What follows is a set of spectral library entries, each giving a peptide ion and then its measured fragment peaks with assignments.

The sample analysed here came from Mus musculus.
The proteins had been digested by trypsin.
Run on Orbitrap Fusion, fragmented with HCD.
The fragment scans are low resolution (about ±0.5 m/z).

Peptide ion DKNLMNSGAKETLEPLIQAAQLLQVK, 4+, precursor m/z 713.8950
129.10 | 158 <y1-H2O>
130.10 | 86
147.09 | 167 <y1>
149.07 | 123
159.06 | 54
183.13 | 132
200.08 | 106
234.16 | 96
242.15 | 136
243.15 | 152
246.20 | 107 <y2>
260.09 | 212
301.26 | 197
302.12 | 62
355.38 | 80
356.23 | 92 <y3-H2O>
357.20 | 90
374.19 | 136 <y3>
416.20 | 47
473.32 | 49
476.23 | 65
487.34 | 190 <y4>
488.35 | 68 <y4 iso1>
490.94 | 155
523.54 | 56
537.45 | 56
543.88 | 132 <b15^3>
581.41 | 55
582.41 | 59 <y5-H2O>
587.28 | 67
600.44 | 157 <y5>
601.46 | 116
602.29 | 116
663.68 | 120
673.48 | 107
685.53 | 119 <b19^3>
702.44 | 176
728.53 | 178 <y6>
729.54 | 195
766.51 | 950 <b14^2>
767.43 | 228
799.53 | 348 <y7>
800.57 | 230 <y7 iso1>
822.45 | 226
857.69 | 182
870.55 | 370 <y8>
871.61 | 999 <b16^2>
872.52 | 334
928.24 | 301 <b17^2>
931.26 | 170
939.89 | 510
940.66 | 221
981.54 | 163 <y9-NH3>
998.60 | 323 <y9>
1003.77 | 70
1014.42 | 52
1028.61 | 52
1054.60 | 60
1063.27 | 99 <b20^2>
1064.40 | 75
1111.67 | 66 <y10>
1125.48 | 58
1127.73 | 79
1177.66 | 56
Match confidence: 0.99

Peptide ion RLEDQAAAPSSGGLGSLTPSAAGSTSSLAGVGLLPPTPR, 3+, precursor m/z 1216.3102
256.13 | 21
272.22 | 71 <y2>
327.16 | 20
401.21 | 20
458.34 | 25
470.32 | 34 <y4>
499.35 | 26
514.33 | 43 <b4>
550.32 | 32 <y5-NH3>
566.77 | 30
567.39 | 999 <y5>
568.36 | 311 <y5 iso1>
569.29 | 41
625.30 | 29 <b5-NH3>
632.56 | 60
643.34 | 30
680.47 | 106 <y6>
681.42 | 34 <y6 iso1>
685.44 | 32 <a6>
713.39 | 55 <b6>
740.53 | 41
784.42 | 167 <b7>
785.44 | 60 <b7 iso1>
793.52 | 40 <y7>
797.21 | 38
827.47 | 64 <a8>
850.55 | 198 <y8>
851.55 | 102 <y8 iso1>
855.48 | 540 <b8>
856.51 | 337 <b8 iso1>
857.45 | 105
930.51 | 28
949.62 | 48 <y9>
950.63 | 31 <y9 iso1>
959.67 | 27 <y21-H2O^2>
968.77 | 121 <y21^2>
972.61 | 29
1006.66 | 188 <y10>
1007.67 | 103 <y10 iso1>
1039.59 | 58 <b10>
1070.35 | 62
1077.69 | 149 <y11>
1078.73 | 72 <y11 iso1>
1124.55 | 39
1126.62 | 47 <b11>
1145.67 | 62
1146.39 | 71
1183.62 | 41 <b12>
1190.71 | 48 <y12>
1211.04 | 36
1240.67 | 36 <b13>
1263.77 | 39
1277.81 | 58 <y13>
1285.80 | 35 <b28^2>
1321.93 | 28
1338.33 | 31
1353.69 | 62 <b14>
1354.71 | 29 <b14 iso1>
1364.83 | 38 <y14>
1397.52 | 39
1410.74 | 20 <b15>
1428.80 | 34
1610.86 | 27 <b17>
1711.85 | 19 <b18>
Match confidence: 0.99

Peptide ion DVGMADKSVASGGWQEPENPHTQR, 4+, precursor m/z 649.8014
129.19 | 351
130.13 | 181
159.11 | 717 <imm(W)>
175.15 | 154 <y1>
187.14 | 999 <a2>
199.18 | 185
202.12 | 138
215.13 | 272 <b2>
216.14 | 145
227.19 | 188
258.08 | 158
272.11 | 193 <b3>
319.88 | 115 <y5^2>
327.05 | 93
341.17 | 113
360.27 | 91
375.17 | 90 <a4>
388.25 | 88
404.24 | 142 <y3>
406.85 | 97
474.33 | 103 <b5>
481.17 | 95
489.95 | 747 <y8^2>
490.87 | 81
536.99 | 119
541.23 | 108 <y4>
545.44 | 511
546.38 | 114
554.39 | 140 <y9^2>
596.29 | 506
609.61 | 421
610.47 | 229
638.43 | 427 <y5>
641.09 | 209
746.38 | 176
752.49 | 201 <y6>
757.47 | 203
773.27 | 205
789.26 | 178
795.14 | 333 <y22^3>
804.34 | 134 <b8>
847.46 | 140 <y15^2>
866.77 | 107
881.44 | 109 <y7>
885.56 | 156
886.46 | 109
903.60 | 167 <b9>
909.74 | 131
911.44 | 151
961.42 | 118
978.52 | 712 <y8>
979.54 | 321 <y8 iso1>
1010.44 | 56
1035.49 | 194
1061.61 | 63 <b11>
1062.85 | 57
1074.38 | 177
1090.56 | 55 <y9-NH3>
1107.55 | 157 <y9>
1108.57 | 108 <y9 iso1>
1147.52 | 64 <b22^2>
1175.56 | 94 <b13>
1176.56 | 60 <b13 iso1>
1235.57 | 57 <y10>
Match confidence: 0.99

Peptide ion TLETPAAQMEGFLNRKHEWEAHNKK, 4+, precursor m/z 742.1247
129.20 | 28
169.08 | 66
185.08 | 37
187.13 | 547 <a2>
188.19 | 63
197.13 | 23 <b2-H2O>
200.17 | 52
213.13 | 32
215.14 | 232 <b2>
216.13 | 30
231.12 | 31
240.17 | 29
303.72 | 29
313.23 | 19
326.19 | 16 <b3-H2O>
344.20 | 66 <b3>
368.26 | 23
389.32 | 20 <y3>
410.21 | 27
445.28 | 40 <b4>
474.09 | 17
481.31 | 24
509.31 | 85 <y4-NH3>
510.27 | 42
590.07 | 29
603.93 | 42
604.95 | 36
625.13 | 36
631.44 | 82
651.97 | 95
679.80 | 41
700.85 | 48
704.07 | 61
785.50 | 68
792.74 | 117
814.52 | 285
841.41 | 999 <y21^3>
842.20 | 234
844.57 | 149
875.02 | 295 <y22^3>
879.27 | 354
912.09 | 197
918.11 | 207 <y23^3>
918.92 | 79
928.44 | 244
941.94 | 76
947.74 | 89 <y15^2>
1012.36 | 80 <y16^2>
1013.16 | 28
1052.99 | 26
1053.71 | 30
1077.82 | 96 <y17^2>
1078.74 | 63
1133.24 | 37
1141.86 | 88 <y18^2>
1142.76 | 45
1177.04 | 29 <y19^2>
1177.85 | 103
1178.63 | 30
1212.81 | 50 <y20^2>
1213.76 | 48
1252.91 | 21
1261.40 | 105 <y21^2>
1262.35 | 59
Match confidence: 0.99